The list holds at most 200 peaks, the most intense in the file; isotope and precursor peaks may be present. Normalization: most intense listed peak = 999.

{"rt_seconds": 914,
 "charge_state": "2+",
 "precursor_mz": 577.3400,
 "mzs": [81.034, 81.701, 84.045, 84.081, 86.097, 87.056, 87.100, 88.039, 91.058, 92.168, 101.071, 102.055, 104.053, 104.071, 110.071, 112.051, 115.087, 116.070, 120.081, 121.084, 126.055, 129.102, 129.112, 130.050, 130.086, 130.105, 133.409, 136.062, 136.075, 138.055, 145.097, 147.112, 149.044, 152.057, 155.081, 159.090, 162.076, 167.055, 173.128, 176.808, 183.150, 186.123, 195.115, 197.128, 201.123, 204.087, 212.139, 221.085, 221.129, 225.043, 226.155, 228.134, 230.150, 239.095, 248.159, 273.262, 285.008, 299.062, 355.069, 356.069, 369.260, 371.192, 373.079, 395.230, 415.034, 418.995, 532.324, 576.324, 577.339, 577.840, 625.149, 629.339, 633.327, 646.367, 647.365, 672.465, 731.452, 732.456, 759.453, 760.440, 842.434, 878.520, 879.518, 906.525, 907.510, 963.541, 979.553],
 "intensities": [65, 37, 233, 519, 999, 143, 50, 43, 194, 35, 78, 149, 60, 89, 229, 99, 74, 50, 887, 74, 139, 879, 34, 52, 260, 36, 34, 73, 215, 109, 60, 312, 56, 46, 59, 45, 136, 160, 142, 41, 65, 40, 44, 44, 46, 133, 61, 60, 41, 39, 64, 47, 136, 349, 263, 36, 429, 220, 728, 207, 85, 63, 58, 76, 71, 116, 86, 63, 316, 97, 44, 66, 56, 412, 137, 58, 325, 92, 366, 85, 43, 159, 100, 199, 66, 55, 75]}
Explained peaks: y1 (147.11), y2 (248.16), y3 (395.23), b3 (369.26), b4 (532.32), b5 (646.37), b6 (759.45), b7 (906.53), y1-H2O (129.10), y1-NH3 (130.09), y2-H2O (230.15), y8-H2O (979.55), b5-NH3 (629.34), a1 (129.11), a6 (731.45), a7 (878.52), precursor++ (577.34), immonium K-NH3 (84.08), immonium L/I (86.10), immonium N (87.06), immonium F (120.08), immonium Y (136.08), immonium L/I isotope (87.10), immonium F isotope (121.08), precursor++ isotope (577.84), b5 isotope (647.37), a6 isotope (732.46), a7 isotope (879.52)
Peptide: RVLYNLFTK
Probability correct: 0.99
Mods: none; Explained intensity: 55%; Cleavages seen: 6 of 8; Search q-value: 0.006; Order not shown by the fragments: R1-L3

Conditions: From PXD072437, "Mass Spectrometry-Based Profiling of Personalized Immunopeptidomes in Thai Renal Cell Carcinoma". The material is from Homo sapiens. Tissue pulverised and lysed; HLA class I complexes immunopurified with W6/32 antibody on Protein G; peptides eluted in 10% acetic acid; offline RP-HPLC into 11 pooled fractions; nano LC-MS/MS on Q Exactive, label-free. Digestion enzyme: none used. Instrument for these spectra: Q Exactive HF.